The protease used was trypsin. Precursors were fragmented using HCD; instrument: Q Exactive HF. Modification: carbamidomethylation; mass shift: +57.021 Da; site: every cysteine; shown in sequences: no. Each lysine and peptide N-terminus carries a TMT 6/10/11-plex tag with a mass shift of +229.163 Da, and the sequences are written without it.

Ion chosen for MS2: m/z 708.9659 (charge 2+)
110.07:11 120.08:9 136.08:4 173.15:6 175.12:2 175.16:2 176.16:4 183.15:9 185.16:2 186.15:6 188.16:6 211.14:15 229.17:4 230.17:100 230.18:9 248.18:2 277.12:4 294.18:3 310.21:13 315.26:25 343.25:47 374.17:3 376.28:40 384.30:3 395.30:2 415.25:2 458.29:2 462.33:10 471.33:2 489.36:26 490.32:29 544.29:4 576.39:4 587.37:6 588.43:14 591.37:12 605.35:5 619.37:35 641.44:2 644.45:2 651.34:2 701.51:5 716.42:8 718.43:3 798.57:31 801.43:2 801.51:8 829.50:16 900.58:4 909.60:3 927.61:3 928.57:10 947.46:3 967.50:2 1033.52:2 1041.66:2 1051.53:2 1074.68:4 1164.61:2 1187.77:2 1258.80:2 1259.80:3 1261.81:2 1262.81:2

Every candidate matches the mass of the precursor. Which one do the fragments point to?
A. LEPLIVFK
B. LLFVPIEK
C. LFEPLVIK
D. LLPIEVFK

C, peptide LFEPLVIK.

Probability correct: 99%
What each peak is: {"y1": 376.28, "y2": 489.36, "y3": 588.43, "y4": 701.51, "y5": 798.57, "y6": 927.61, "y7": 1074.68, "b1": 343.25, "b2": 490.32, "b3": 619.37, "b4": 716.42, "b5": 829.50, "b6": 928.57, "b7": 1041.66, "y6-H2O": 909.60, "a1": 315.26, "a2": 462.33, "a3": 591.37, "a5": 801.51, "a6": 900.58, "int PL-CO": 183.15, "int PL": 211.14, "int FE": 277.12, "int PLV": 310.21, "int FEP": 374.17, "imm. F": 120.08, "whole tag": 230.17}